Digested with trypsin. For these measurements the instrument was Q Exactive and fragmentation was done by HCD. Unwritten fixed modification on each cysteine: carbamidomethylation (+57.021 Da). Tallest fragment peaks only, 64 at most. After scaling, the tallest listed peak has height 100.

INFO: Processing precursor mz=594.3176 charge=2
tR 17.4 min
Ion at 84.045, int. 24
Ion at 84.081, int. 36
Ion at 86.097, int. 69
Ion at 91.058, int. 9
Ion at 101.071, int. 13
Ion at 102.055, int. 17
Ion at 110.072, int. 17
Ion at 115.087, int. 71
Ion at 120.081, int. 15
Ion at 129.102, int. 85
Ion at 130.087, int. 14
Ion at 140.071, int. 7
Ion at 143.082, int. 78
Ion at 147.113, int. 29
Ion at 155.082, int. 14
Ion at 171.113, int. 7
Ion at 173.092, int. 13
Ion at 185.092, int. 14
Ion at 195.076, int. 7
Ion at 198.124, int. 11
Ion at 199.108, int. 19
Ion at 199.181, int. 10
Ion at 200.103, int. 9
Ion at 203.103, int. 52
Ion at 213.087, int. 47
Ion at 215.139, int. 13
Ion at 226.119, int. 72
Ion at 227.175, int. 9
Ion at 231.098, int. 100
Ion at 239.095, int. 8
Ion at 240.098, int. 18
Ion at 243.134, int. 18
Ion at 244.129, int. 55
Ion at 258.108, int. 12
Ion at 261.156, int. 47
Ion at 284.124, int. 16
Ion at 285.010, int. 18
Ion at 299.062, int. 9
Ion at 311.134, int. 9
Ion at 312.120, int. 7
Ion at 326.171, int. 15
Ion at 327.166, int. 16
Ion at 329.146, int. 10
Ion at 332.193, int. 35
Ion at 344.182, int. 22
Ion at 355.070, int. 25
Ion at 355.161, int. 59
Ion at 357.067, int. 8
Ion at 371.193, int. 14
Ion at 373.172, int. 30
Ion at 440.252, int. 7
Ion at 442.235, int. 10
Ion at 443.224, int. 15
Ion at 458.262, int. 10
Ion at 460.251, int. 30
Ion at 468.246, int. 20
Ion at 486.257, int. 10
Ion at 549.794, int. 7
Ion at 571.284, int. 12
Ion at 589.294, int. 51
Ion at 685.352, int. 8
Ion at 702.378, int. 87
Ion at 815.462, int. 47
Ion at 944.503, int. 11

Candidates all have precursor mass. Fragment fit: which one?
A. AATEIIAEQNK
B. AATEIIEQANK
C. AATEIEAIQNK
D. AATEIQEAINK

B, which is AATEIIEQANK.

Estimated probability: 0.99
Peak annotations: imm E-H2O at 84.045, imm K-NH3 at 84.081, imm L/I at 86.097, imm Q at 101.071, imm E at 102.055, a2 at 115.087, y1-H2O at 129.102, y1-NH3 at 130.087, b2 at 143.082, y1 at 147.113, internal AT-H2O at 155.082, internal AT at 173.092, internal II-CO at 199.181, internal QA at 200.103, internal TE-CO at 203.103, internal TE-H2O at 213.087, internal EI-CO at 215.139, b3-H2O at 226.119, internal II at 227.175, internal TE at 231.098, internal EQ-H2O at 240.098, internal EI at 243.134, b3 at 244.129, internal EQ at 258.108, y2 at 261.156, internal EQA-H2O at 311.134, internal TEI-H2O at 326.171, internal EQA at 329.146, y3 at 332.193, internal TEI at 344.182, b4-H2O at 355.161, internal IEQ at 371.193, b4 at 373.172, y4-NH3 at 443.224, a5 at 458.262, y4 at 460.251, b5-H2O at 468.246, b5 at 486.257, y10-H2O++ at 549.794, y5-H2O at 571.284, y5 at 589.294, y6-NH3 at 685.352, y6 at 702.378, y7 at 815.462, y8 at 944.503